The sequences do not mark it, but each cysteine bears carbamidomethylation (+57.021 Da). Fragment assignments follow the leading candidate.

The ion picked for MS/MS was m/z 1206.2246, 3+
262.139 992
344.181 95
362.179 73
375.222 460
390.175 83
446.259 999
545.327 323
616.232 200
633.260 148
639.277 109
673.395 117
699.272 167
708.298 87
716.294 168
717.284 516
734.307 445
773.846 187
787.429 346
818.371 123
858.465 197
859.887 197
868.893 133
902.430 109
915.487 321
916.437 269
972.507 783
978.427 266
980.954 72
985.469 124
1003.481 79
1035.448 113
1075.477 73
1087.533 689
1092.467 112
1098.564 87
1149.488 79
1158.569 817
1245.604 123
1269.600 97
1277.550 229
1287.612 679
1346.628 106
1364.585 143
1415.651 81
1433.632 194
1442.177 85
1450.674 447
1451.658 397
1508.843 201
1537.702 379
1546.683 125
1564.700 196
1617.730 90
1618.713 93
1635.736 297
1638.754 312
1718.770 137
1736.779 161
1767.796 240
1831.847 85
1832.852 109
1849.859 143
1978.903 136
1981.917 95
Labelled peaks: y2 +DK at 262.139, y3 +I at 375.222, y4 +A at 446.259, y5 +V at 545.327, y7 +NQ at 787.429, y8 +A at 858.465, y9 +G at 915.487, y10 +G at 972.507, y11 +D at 1087.533, y12 +A at 1158.569, y13 +E at 1287.612, y14 +Y at 1450.674, y15 +S at 1537.702, y16 +T at 1638.754, y17 +E at 1767.796, y19 +TL at 1981.917, y30(2+) at 1442.177, b4 at 390.175, b7 +GGE at 633.260, b8 +T at 734.307, b10 +PF at 978.427, b11 +G at 1035.448, b12 +G at 1092.467, b13 +G at 1149.488, b15 +GA at 1277.550, b16 +S at 1364.585, b18 +SL at 1564.700, b19 +A at 1635.736, b20 +T at 1736.779, b21 +L at 1849.859, b22 +E at 1978.903, y13-H2O at 1269.600, b7-NH3 at 616.232, b8-H2O at 716.294, b8-NH3 at 717.284, b18-H2O at 1546.683, b19-H2O at 1617.730, b19-NH3 at 1618.713, b20-H2O at 1718.770, b21-H2O at 1831.847, b21-NH3 at 1832.852, a4 at 362.179, internal TLE at 344.181
Proposed peptides: {"AGNFGGETPFGGGGASSLATLETSYEADGGANQVAIDK": "99%"}
Mods: none; Monoisotopic mass: 3615.6601 Da; Mass error: -2.3 ppm; Cleavages seen: 27 of 37; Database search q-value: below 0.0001

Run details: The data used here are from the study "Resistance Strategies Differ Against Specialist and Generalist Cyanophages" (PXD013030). Sample conditions: organism: Synechococcus; treatment: cyanophage infection. The peptides come from proteins digested with trypsin. MS2 spectra: HCD, acquired on Q Exactive.